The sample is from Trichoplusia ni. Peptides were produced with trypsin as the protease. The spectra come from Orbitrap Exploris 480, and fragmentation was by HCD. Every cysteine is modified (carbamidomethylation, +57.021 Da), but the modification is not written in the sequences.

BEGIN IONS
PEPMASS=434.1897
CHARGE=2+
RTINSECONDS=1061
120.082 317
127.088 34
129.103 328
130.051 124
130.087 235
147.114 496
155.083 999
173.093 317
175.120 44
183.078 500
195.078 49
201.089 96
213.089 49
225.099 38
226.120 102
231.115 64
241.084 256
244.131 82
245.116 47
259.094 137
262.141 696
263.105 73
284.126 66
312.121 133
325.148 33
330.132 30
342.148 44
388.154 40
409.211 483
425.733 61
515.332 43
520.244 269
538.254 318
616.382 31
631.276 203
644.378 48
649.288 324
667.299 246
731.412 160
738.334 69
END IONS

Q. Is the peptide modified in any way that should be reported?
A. No, none to report.

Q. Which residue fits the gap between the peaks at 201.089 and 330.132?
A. The residue matching the gap of 129.043 is glutamate (E), residue mass 129.043.

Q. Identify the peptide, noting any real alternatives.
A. EAEEFDK
Confidence: high, 99%

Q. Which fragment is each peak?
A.
120.082: imm F
129.103: y1-H2O
130.087: y1-NH3
147.114: y1
173.093: a2
183.078: b2-H2O
201.089: b2
241.084: EE-H2O internal
244.131: y2-H2O
245.116: y2-NH3
259.094: EE internal
262.141: y2
263.105: FD internal
312.121: b3-H2O
325.148: y5-H2O^2
330.132: b3
409.211: y3
520.244: y4-H2O
538.254: y4
649.288: y5-H2O
667.299: y5
738.334: y6